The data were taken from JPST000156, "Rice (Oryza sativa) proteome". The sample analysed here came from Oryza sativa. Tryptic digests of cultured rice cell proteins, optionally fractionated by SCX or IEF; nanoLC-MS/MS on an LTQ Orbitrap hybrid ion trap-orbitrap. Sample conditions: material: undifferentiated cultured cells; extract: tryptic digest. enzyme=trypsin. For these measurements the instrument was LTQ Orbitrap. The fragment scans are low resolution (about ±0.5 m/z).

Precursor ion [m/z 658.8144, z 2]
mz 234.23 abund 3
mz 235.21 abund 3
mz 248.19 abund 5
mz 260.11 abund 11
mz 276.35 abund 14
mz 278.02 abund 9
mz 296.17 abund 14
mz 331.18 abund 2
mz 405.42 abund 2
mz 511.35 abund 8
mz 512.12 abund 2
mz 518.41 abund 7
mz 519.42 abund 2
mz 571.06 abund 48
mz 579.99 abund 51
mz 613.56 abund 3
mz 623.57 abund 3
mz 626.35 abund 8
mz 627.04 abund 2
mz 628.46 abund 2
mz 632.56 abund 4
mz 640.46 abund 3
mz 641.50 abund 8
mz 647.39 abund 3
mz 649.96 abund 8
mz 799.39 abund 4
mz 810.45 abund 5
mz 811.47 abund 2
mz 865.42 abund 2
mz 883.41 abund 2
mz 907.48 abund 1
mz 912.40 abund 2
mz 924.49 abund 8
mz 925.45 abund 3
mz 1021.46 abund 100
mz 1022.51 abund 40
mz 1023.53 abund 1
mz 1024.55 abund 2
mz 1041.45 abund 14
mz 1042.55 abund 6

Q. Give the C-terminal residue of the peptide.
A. Arginine [R].

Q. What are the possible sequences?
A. ASHPNYEIETR
Certainty: 99%

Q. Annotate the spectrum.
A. 276.35: y2, 278.02: b3-H2O, 296.17: b3, 405.42: y3, 511.35: y8^2, 518.41: y4, 519.42: y4 M+1, 571.06: y9-H2O^2, 579.99: y9^2, 623.57: y10^2, 647.39: y5, 649.96: precursor-H2O^2, 799.39: b7, 810.45: y6, 811.47: y6 M+1, 924.49: y7, 925.45: y7 M+1, 1021.46: y8, 1022.51: y8 M+1, 1041.45: b9, 1042.55: b9 M+1

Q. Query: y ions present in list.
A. y2, y3, y4, y5, y6, y7, y8, y9 and y10.